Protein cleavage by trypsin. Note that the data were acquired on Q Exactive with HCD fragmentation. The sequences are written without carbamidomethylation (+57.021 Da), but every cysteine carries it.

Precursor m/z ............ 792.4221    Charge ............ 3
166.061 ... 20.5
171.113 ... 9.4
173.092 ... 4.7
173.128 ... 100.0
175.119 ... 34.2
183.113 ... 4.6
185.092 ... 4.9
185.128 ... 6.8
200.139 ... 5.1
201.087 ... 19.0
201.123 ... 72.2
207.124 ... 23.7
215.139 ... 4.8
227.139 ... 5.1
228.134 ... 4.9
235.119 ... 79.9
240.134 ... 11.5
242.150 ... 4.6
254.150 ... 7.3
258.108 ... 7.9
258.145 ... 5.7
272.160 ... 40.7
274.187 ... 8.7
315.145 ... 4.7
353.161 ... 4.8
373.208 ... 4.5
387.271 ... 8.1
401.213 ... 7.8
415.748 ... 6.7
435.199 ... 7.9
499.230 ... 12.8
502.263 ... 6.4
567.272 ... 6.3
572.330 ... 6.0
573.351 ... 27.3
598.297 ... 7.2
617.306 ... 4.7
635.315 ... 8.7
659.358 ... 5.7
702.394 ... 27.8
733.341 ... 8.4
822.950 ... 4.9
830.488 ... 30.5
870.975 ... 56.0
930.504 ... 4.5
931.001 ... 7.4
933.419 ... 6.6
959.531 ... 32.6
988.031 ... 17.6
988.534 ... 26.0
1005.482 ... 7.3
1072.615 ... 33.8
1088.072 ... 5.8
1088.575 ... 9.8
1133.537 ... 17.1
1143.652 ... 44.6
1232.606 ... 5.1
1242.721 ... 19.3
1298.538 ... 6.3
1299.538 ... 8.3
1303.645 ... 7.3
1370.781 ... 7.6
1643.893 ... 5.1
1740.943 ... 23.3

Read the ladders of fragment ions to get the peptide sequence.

The precursor ion (m/z 792.4221, charge 3+) has a neutral mass of 2374.244 Da.

The y series is read from the C-terminus and starts from water plus a proton (19.018):
y1 175.119: +156.101 = R
y2 274.187: +99.068 = V
y3 387.271: +113.084 = L/I
y4 573.351: +186.080 = W
y5 702.394: +129.043 = E
y6 830.488: +128.094 = K
y7 959.531: +129.043 = E
y8 1072.615: +113.084 = L/I
y9 1143.652: +71.037 = A
y10 1242.721: +99.069 = V
y11 1370.781: +128.060 = Q
y13 1643.893: +273.112 = a gap that fits C(+57.02) + L/I, or S + W (order open)
y14 1740.943: +97.050 = P
Whole peptide (MH+) minus the last y ion: 634.31 = residues left unassigned

In the b series, reading runs from the N-terminus and begins at a proton (1.007):
b2 201.123: +200.116 = a gap that fits L/I + S, or T + V (order open)
b3 272.160: +71.037 = A
b ion 635.315: +363.155 = residues left unassigned
b ion 1005.482: +370.167 = residues left unassigned
b ion 1133.537: +128.055 = Q
b ion 1232.606: +99.069 = V
b ion 1303.645: +71.039 = A

Sequence with mass gaps: <200.116>A<363.155>P<273.112>QVALEKEWLVR. Each L may be isoleucine.

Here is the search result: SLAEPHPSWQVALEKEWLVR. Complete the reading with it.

SL weighs 200.116, for the gap of 200.116.
EPH weighs 363.154, for the gap of 363.155.
SW weighs 273.111, for the gap of 273.112.
Whole peptide: calculated 2374.243 Da, measured 2374.244.

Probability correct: 0.99
Peak assignments: 173.13 a2+, 235.12 internal-PH, 201.12 b2+, 870.98 y14++, 1143.65 y9+, 272.16 b3+, 175.12 y1+, 1072.62 y8+, 959.53 y7+, 830.49 y6+, 702.39 y5+, 573.35 y4+, 988.53 y16++ isotope, 207.12 internal-PH-CO, 1740.94 y14+, 1242.72 y10+, 201.09 internal-AE, 988.03 y16++, 1133.54 b10+, 499.23 internal-PSWQ, 240.13 internal-EK-H2O, 1088.58 y18++ isotope, 171.11 internal-VA, 635.32 b6+, 274.19 y2+, 733.34 internal-PHPSWQ, 387.27 y3+, 435.20 internal-AEPH, 1370.78 y11+, 931.00 y15-H2O++ isotope, 254.15 b3-H2O+, 1303.65 b12+, 1005.48 b9+, 598.30 internal-PSWQV, 185.13 internal-LA, 415.75 y6++, 567.27 b10++, 572.33 y9++, 1088.07 y18++, 258.15 internal-EK, 1643.89 y13+, 1232.61 b11+, 200.14 internal-QV-CO, 185.09 internal-PS, 228.13 internal-QV, 173.09 internal-AE-CO, 617.31 b6-H2O+, 315.15 internal-WQ, 183.11 b2-H2O+, 930.50 y15-H2O++